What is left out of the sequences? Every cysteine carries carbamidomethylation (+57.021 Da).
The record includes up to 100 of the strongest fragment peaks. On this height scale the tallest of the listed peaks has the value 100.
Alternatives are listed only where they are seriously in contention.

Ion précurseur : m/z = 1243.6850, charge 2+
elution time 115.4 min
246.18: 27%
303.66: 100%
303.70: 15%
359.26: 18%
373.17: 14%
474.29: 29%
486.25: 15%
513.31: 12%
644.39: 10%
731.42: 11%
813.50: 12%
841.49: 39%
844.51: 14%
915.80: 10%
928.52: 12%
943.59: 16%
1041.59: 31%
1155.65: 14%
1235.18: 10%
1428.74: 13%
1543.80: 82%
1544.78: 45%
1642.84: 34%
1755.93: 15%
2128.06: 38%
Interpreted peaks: 246.18 [y2], 359.26 [y3], 474.29 [y4], 644.39 [y6], 731.42 [y7], 844.51 [y8], 943.59 [y9], 513.31 [b5], 841.49 [b8], 928.52 [b9], 1041.59 [b10], 1155.65 [b11], 1428.74 [b13], 1543.80 [b14], 1642.84 [b15], 1755.93 [b16], 2128.06 [b20], 813.50 [a8], 1235.18 [p-17(2+)], 373.17 [internal SGLD]
Top candidate: RVSGITNLSLNCIDVLSGLDIVK, probability 99%
Formula: C107H188N30O35S
Intensity explained: 71%
Cleavages seen: 13 of 22
Observed mass: 2485.355 Da
Order not fixed by the main ion series: R1-I5, T6-L8, C12-I13, G18-L19, V22-K23

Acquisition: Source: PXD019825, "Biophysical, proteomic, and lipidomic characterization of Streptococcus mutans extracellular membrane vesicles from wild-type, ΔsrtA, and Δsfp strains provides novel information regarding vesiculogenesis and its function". In terms of species, the sample is from Streptococcus mutans serotype C. Proteolysis: trypsin. The mass spectrometer used for acquisition was Q Exactive HF.